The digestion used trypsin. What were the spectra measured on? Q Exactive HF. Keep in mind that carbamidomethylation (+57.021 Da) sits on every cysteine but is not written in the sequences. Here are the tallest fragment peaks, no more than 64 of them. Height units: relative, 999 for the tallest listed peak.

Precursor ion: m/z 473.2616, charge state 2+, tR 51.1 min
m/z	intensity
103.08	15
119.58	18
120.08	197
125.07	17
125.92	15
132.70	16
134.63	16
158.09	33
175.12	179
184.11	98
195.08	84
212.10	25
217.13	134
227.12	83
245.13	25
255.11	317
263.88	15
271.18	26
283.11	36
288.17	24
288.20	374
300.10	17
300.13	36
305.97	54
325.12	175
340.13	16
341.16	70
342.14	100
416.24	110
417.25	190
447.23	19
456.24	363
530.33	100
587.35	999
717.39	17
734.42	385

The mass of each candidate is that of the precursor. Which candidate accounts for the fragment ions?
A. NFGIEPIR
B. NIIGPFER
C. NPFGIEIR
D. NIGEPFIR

C fits best. Totals of matched b and y ions: 3 for A, 2 for B, 8 for C and 3 for D.

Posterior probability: 0.99
Peak labels: 120.08 (immonium F) | 158.09 (y1-NH3) | 175.12 (y1) | 184.11 (a2) | 195.08 (b2-NH3) | 212.10 (b2) | 217.13 (PF-CO internal) | 245.13 (PF internal) | 271.18 (y2-NH3) | 288.20 (y2) | 341.16 (b3-H2O) | 342.14 (b3-NH3) | 416.24 (y7++) | 417.25 (y3) | 447.23 (FGIE internal) | 530.33 (y4) | 587.35 (y5) | 717.39 (y6-NH3) | 734.42 (y6)